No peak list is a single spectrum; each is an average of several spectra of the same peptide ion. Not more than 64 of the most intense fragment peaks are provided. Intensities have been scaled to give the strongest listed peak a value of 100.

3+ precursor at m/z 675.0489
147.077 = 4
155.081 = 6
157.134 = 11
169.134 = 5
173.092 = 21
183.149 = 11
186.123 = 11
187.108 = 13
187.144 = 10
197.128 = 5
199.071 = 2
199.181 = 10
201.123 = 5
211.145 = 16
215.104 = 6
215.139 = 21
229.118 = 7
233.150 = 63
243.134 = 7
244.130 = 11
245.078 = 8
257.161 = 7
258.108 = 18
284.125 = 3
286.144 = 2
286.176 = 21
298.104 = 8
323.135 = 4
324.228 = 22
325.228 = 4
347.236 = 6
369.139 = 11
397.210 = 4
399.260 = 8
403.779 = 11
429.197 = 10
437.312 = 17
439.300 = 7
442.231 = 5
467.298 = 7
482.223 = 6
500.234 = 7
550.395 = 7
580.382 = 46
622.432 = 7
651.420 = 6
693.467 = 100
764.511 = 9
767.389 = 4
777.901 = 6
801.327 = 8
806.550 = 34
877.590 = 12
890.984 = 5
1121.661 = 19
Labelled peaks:
| m/z | ion |
|---|---|
| 233.150 | y2 |
| 257.161 | b3 |
| 467.298 | b5 |
| 580.382 | b6 |
| 693.467 | b7 |
| 347.236 | b7^2 |
| 806.550 | b8 |
| 403.779 | b8^2 |
| 877.590 | b9 |
| 439.300 | b9^2 |
| 1121.661 | b11 |
| 215.139 | y2-18 |
| 286.176 | y3-18 |
| 399.260 | y4-18 |
| 155.081 | int AT-18 |
| 173.092 | int AT |
| 183.149 | int PL-28 |
| 186.123 | int GK |
| 187.108 | int DV-28 |
| 201.123 | int VE-28 |
| 211.145 | int PL |
| 215.104 | int DV |
| 229.118 | int VE |
| 245.078 | int ED |
| 258.108 | int GEA |
| 286.144 | int VEG |
| 324.228 | int PLL |
| 429.197 | int IAED |
| 437.312 | int PLLI |
| 550.395 | int PLLII |
| 325.228 | int PLL M+1 |
First choice: AGKPLLIIAEDVEGEALATL [good]
Modified residues: none; Matched intensity: 78%; Cleavages seen: 8 of 19; Source protein: Chaperonin GroEL (groEL, P0A6F5); Position in protein: 243-262

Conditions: Source organism: Escherichia coli. Fragmented using HCD.